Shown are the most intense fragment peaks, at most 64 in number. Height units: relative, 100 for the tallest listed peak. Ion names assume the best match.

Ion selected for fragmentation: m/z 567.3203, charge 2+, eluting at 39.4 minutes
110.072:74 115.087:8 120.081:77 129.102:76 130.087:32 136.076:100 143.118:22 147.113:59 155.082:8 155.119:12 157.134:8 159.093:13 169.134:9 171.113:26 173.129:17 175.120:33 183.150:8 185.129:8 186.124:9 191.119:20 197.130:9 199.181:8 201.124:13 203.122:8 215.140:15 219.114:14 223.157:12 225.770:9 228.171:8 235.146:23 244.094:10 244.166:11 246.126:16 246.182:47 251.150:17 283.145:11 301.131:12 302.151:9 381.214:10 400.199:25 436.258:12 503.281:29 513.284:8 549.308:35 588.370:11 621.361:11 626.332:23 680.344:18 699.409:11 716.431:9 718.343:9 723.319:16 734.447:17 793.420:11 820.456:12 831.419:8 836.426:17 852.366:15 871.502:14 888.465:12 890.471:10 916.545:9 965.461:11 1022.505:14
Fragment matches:
136.076  imm(Y)
120.081  imm(F)
129.102  y1-H2O+
110.072  imm(H)
147.113  y1+
246.182  y2+
130.087  y1-NH3+
400.199  b3+
235.146  a2+
734.447  y6+
251.150  int. HL
871.502  y7+
301.131  int. YH
223.157  int. HL-CO
436.258  y7++
888.465  b7+
621.361  y5+
716.431  y6-H2O+
513.284  b4+
228.171  y2-H2O+
Proposed sequence: VYHLFLDVK
Confidence: firm, 99%
Alternative assignments: -
Molecular formula: C56H84N12O13; Calculated mass: 1132.6281 Da; Mass error: -1.8 ppm; Explained intensity: 52%; Cleavages seen: 5 of 8; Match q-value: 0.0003; Precursor neutral mass: 1132.626 Da

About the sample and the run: Taxonomy: Triticum aestivum. GFP-tagged wheat proteins TaRACK1B, TaSGT1 and TaHSP90 were transiently expressed in wheat protoplasts and immunoprecipitated to identify their co-purifying interacting proteins by LC-MS/MS. Each run holds the pull-down of one bait protein. The sample: material: protoplasts; genotype: transient expression of TaSGT1-GFP; treatment: bait TaSGT1-GFP; time: 16 h after transfection; extract: immunoprecipitation eluate. Protein digestion was performed with trypsin. The experiment used HCD for fragmentation.